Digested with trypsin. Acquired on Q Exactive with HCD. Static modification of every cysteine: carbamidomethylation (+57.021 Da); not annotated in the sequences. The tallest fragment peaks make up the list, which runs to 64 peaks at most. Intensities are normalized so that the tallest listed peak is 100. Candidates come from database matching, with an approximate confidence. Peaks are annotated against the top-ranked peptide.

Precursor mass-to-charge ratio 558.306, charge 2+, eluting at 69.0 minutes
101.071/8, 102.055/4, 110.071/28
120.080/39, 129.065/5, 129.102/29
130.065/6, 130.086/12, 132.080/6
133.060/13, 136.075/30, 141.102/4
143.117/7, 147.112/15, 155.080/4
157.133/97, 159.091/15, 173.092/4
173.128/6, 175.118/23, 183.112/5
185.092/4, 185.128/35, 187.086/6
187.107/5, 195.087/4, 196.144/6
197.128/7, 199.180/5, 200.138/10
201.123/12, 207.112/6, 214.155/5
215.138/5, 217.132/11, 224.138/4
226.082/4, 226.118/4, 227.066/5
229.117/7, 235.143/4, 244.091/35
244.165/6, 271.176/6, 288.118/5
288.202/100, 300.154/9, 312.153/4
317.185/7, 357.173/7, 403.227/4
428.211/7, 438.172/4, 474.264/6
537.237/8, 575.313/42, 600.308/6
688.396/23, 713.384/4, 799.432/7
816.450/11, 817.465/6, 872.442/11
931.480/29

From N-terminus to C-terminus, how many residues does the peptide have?
It has 10 residues.

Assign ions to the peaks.
imm. Q 101.071; TA-18 internal 155.080; a(2) 157.133; TA internal 173.092; y(1) 175.118; b(2) 185.128; IT-18 internal 197.128; ID-28 internal 201.123; IT internal 215.138; ID internal 229.117; DQ internal 244.091; y(2)-17 271.176; TAD internal 288.118; y(2) 288.202; b(3) 300.154; IDQ internal 357.173; y(3) 403.227; b(4) 428.211; y(4) 474.264; y(5) 575.313; y(6) 688.396; b(7) 713.384; y(7)-17 799.432; y(7) 816.450; y(8) 931.480

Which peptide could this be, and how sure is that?
AIDQITADIR (confidence 0.99)

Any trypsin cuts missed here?
Count: 0.

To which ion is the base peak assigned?
The ion y(2) gives the peak at m/z 288.202; it corresponds to the last 2 residues (IR), charge 1+.

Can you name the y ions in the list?
y1, y2, y3, y4, y5, y6, y7 and y8.